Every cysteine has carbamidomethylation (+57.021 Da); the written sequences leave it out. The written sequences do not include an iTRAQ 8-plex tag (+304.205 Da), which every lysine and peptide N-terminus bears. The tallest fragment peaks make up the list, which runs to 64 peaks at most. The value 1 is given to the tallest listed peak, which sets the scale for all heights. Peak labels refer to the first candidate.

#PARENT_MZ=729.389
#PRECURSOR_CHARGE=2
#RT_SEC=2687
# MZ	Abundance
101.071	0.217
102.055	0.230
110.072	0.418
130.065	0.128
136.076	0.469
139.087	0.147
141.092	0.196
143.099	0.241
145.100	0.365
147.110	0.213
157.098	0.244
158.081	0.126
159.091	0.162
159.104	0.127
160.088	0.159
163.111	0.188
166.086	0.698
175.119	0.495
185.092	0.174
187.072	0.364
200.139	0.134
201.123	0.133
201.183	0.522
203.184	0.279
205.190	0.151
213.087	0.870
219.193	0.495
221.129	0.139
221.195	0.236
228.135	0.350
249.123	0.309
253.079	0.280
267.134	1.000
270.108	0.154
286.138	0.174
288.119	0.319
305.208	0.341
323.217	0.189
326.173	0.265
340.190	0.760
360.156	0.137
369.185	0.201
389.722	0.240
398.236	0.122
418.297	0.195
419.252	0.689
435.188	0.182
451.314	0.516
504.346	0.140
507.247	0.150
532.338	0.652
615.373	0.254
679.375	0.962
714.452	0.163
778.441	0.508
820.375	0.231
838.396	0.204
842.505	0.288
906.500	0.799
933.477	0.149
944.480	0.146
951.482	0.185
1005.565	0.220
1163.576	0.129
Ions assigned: 166.086 is y1 +F | 267.134 is y2 +T | 419.252 is b1 +N | 532.338 is b2 +I | 679.375 is b3 +M[Oxidation] | 778.441 is b4 +V | 906.500 is b5 +Q | 1005.565 is b6 +V | 249.123 is y2-H2O | 435.188 is y4-H2O | 615.373 is b3-CH4SO | 842.505 is b5-CH4SO | 504.346 is a2 | 270.108 is internal GET-H2O | 286.138 is internal VGE | 288.119 is internal GET | 101.071 is imm(Q) | 102.055 is imm(E)
ID: NIM[Oxidation]VQVGETF
Confidence in the match: 99%
Modifications: oxidation on M3
Formula: C57[13C]7H104N15[15N]O20S
Calculated mass: 1456.7539 Da
Cleavages seen: 8 of 9
Observed mass: 1456.763 Da
Peptide ends: one end was not made by the enzyme
Order not fixed by the main ion series: G7-E8

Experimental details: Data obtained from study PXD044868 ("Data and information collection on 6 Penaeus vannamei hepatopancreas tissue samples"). Source organism: Penaeus vannamei. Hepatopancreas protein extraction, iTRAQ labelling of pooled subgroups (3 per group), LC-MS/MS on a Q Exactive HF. Sample details: material: hepatopancreas; treatment: white spot syndrome virus infection; time: 12 h post infection. Proteins were proteolysed with trypsin. Acquisition instrument: Q Exactive HF.